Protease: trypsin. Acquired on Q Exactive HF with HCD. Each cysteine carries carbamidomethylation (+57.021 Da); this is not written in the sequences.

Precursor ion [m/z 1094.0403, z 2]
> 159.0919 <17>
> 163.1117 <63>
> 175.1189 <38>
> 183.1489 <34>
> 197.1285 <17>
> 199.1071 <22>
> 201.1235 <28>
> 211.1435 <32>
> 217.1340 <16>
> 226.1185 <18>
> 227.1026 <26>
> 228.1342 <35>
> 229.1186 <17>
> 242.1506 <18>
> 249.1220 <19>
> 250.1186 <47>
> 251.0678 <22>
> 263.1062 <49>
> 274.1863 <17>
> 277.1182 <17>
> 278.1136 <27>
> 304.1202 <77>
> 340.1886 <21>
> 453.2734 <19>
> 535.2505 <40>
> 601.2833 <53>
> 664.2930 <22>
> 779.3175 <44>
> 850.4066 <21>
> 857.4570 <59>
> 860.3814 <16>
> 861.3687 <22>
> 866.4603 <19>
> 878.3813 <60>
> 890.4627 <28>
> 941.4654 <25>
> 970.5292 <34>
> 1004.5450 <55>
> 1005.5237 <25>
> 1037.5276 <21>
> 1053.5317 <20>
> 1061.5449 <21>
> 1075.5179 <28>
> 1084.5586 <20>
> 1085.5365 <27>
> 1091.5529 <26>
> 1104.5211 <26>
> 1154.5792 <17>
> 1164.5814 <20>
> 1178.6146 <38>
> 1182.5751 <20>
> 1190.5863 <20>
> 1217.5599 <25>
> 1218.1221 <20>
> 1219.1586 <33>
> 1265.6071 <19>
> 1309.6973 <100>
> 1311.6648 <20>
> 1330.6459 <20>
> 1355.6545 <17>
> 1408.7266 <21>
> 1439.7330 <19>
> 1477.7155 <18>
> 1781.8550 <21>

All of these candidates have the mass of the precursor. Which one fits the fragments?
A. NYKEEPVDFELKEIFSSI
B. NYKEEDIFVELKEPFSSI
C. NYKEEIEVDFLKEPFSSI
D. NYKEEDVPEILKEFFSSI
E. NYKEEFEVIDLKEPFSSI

Answer: D
Ion types: b and y; matched: 5 for A, 6 for B, 5 for C, 11 for D and 5 for E.

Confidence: strong, 90%
Peak identities:
1309.6973 y11
878.3813 b7
250.1186 a2
779.3175 b6
535.2505 b4
970.5292 y8
201.1235 y2-H2O
278.1136 b2
1085.5365 precursor-NH3++
1217.5599 b10
941.4654 b15++
664.2930 b5
861.3687 b7-NH3
1781.8550 y15
340.1886 internal PEI
1330.6459 b11
860.3814 b7-H2O